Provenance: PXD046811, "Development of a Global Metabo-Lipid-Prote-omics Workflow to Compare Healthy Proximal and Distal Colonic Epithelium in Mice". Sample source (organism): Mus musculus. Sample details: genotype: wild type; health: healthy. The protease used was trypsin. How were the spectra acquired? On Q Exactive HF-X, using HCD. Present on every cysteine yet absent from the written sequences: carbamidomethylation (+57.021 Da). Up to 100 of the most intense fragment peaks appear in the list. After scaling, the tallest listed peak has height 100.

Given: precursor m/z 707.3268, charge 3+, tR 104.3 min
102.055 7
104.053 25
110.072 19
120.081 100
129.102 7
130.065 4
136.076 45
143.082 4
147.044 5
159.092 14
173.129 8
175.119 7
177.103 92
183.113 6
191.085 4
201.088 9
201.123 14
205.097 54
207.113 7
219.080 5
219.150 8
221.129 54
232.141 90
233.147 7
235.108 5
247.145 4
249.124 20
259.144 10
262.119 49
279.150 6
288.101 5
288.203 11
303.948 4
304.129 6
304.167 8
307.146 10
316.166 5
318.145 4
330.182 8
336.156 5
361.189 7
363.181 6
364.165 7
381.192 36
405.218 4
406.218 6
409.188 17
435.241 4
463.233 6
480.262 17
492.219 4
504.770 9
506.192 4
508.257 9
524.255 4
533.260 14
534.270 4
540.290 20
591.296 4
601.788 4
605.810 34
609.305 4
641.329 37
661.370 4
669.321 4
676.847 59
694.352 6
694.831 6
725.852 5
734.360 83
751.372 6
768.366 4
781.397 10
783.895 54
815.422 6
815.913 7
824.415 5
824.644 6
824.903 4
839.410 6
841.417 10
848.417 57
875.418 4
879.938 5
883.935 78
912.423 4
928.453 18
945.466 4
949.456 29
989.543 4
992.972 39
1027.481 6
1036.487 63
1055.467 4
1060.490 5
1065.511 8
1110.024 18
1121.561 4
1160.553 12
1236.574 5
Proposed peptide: DDMEKIWHHSFYNELR
Match probability: 0.99
Runners-up: none
Modified residues: none | Monoisotopic mass: 2118.9582 Da | Mass error: +0.2 ppm | Intensity explained: 20% | Bond coverage: 12 of 15 | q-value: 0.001 | Observed mass: 2118.959 Da | Specificity: one end was not made by the enzyme | Order not shown by the fragments: Y12-E14
Matched peaks:
E immonium: 102.055
M immonium: 104.053
H immonium: 110.072
F immonium: 120.081
Y immonium: 136.076
W immonium: 159.092
y1: 175.119
y2: 288.203
y8-H2O^2+: 524.255
y8^2+: 533.260
y9^2+: 601.788
y5: 694.352
y10^2+: 694.831
y11^2+: 751.372
y12^2+: 815.422
y6: 841.417
y13^2+: 879.938
y7: 928.453
y14^2+: 945.466
b8: 1055.467
precursor^2+: 1060.490
y8: 1065.511